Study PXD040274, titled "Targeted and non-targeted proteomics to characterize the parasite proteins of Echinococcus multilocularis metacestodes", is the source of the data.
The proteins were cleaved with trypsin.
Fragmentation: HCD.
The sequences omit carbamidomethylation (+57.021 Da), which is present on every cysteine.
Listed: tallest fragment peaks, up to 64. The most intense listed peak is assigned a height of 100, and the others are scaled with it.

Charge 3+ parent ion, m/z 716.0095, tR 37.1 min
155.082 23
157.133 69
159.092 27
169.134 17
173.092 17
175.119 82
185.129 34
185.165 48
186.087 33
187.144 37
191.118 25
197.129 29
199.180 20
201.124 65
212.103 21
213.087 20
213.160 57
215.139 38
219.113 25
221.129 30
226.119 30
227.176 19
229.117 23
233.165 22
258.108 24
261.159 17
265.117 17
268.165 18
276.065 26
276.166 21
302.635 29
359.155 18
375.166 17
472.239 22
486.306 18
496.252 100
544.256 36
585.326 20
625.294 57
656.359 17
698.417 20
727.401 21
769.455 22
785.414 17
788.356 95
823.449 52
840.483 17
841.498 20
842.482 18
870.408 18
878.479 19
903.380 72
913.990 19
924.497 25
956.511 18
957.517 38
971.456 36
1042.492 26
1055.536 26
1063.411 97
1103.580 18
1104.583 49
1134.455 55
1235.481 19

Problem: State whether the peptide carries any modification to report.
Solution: None.

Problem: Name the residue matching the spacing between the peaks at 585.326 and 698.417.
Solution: For a gap of 113.091, the match is leucine or isoleucine (L/I), with residue mass 113.084.

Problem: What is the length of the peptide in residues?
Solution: A total of 19 residues.

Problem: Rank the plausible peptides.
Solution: LTEQLLAAATACDYEGYTR
Confidence: near certain, 99%
Lower-ranked matches: none close

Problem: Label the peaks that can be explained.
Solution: internal AT-H2O = 155.08; internal LA-CO = 157.13; internal AT = 173.09; y1 = 175.12; internal LA = 185.13; a2 = 187.14; b2-H2O = 197.13; internal LL-CO = 199.18; b2 = 215.14; internal LL = 227.18; internal EQ = 258.11; internal YT = 265.12; internal CD = 276.07; y2 = 276.17; internal TEQ = 359.16; b4 = 472.24; y4 = 496.25; b5 = 585.33; y5 = 625.29; b6 = 698.42; b7 = 769.46; y6 = 788.36; b8-NH3 = 823.45; b8 = 840.48; y7 = 903.38; y8 = 1063.41; y9 = 1134.46; y10 = 1235.48

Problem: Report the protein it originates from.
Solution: calcium/calmodulin-dependent protein kinase (A0A068Y1E8), residues 406 to 424.

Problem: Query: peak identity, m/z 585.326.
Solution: The identity of the m/z 585.326 peak is b5: the first 5 residues (LTEQL), charge 1+.